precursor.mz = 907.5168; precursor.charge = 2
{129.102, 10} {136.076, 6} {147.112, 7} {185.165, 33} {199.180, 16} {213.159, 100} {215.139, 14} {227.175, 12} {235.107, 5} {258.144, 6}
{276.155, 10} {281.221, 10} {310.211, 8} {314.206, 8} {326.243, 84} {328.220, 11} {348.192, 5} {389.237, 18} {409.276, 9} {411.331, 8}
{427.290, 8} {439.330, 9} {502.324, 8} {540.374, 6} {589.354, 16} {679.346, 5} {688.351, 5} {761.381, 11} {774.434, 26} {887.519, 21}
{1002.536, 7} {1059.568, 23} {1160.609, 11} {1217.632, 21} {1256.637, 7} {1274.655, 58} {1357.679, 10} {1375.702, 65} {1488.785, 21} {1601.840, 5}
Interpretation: LVIITGGTGDLGQSIIEK [99%]
PTMs: none
Elemental formula: C80H140N20O27
Theoretical neutral mass: 1813.0197 Da
Matched intensity: 92%
Backbone bonds with an ion: 15 of 17
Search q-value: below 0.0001
Protein: 3-oxoacyl-(Acyl-carrier-protein) reductase (BATR1942_00935, A0ABM5LTX5)
Residues: 4-21
Species: Bacillus atrophaeus
Neutral mass: 1813.019 Da
Residues whose order the peaks leave open: L1-V2, G12-Q13
Peak labels: {"213.159": "b2", "326.243": "b3", "1375.702": "y14", "1274.655": "y13", "185.165": "a2", "774.434": "y7", "1059.568": "y10", "1217.632": "y12", "887.519": "y8", "1488.785": "y15", "389.237": "y3", "199.180": "internal II-CO", "589.354": "y5", "215.139": "internal IT", "227.175": "internal II", "1160.609": "y11", "328.220": "internal IIT", "129.102": "y1-H2O", "276.155": "y2", "439.330": "b4", "314.206": "internal SII", "502.324": "y4", "427.290": "internal VIIT", "411.331": "a4", "310.211": "internal IIT-H2O", "147.112": "y1", "1256.637": "y13-H2O", "1002.536": "y9", "258.144": "y2-H2O", "540.374": "b5", "679.346": "y14-H2O++", "688.351": "y14++"}

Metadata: The analysed material came from Bacillus atrophaeus ATCC 9372. Conditions of this sample: strain: ATCC 9372; material: spores; extract: SDS-PAGE single band, trypsin digest. Protein cleavage by trypsin. Acquisition instrument: Q Exactive HF.